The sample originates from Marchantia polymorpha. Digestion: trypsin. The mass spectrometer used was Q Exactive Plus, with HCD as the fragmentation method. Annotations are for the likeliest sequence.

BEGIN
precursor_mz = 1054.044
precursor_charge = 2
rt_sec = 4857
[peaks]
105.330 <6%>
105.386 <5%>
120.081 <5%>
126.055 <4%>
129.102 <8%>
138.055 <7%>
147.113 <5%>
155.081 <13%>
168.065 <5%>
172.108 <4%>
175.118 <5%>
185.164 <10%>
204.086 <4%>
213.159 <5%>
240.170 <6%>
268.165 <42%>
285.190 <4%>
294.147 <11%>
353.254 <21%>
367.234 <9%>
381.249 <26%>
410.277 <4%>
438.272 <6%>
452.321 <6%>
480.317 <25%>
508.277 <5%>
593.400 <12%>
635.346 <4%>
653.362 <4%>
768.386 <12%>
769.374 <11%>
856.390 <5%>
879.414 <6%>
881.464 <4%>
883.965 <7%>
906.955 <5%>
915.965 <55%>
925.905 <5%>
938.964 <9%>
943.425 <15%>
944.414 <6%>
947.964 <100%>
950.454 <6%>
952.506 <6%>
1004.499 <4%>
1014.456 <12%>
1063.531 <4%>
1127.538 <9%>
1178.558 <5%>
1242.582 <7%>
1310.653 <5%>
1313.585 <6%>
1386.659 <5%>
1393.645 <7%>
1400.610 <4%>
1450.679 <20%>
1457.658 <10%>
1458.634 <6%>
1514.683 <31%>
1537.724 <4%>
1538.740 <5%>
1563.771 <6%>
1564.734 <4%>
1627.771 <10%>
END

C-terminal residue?
It is lysine (K).

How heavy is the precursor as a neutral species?
With 1.00728 as the proton mass, (m/z − 1.00728) × 2 = 2106.073 Da.

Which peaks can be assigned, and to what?
y1 +K at 147.113, y2 +M[Oxidation] at 294.147, y4 +TL at 508.277, y7 +SNM[Oxidation] at 856.390, y8 +S at 943.425, y9 +A at 1014.456, y10 +L at 1127.538, y11 +D at 1242.582, y12 +A at 1313.585, y14 +GS at 1457.658, y15 +G at 1514.683, y16 +I at 1627.771, y19(2+) +PGL at 947.964, y20(2+) +L at 1004.499, b2 +VL at 213.159, b4 +PG at 367.234, b5 +L at 480.317, b6 +I at 593.400, y1-H2O at 129.102, y9-CH4SO at 950.454, y15-CH4SO at 1450.679, y16-CH4SO at 1563.771, y19-CH4SO(2+) at 915.965, y19-H2O(2+) at 938.964, a2 at 185.164, a5 at 452.321, internal PG at 155.081, internal LPG at 268.165, internal LPGL at 381.249, internal PGLIG at 438.272

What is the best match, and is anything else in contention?
VLPGLIGGSADLASSNM[Oxidation]TLM[Oxidation]K
Reliability: high

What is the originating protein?
transketolase (AXG93_3340s1130, A0A176VV86), residues 583 to 603.

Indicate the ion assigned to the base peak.
The annotation at m/z 947.964 is y19(2+), which stands for the last 19 residues (PGLIGGSADLASSNMTLMK), charge 2+.

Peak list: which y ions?
y1, y2, y4, y7, y8, y9, y10, y11, y12, y14, y15, y16, y19 and y20.

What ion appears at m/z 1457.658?
Identity of m/z 1457.658: y14 - the last 14 residues (GSADLASSNMTLMK), charge 1+.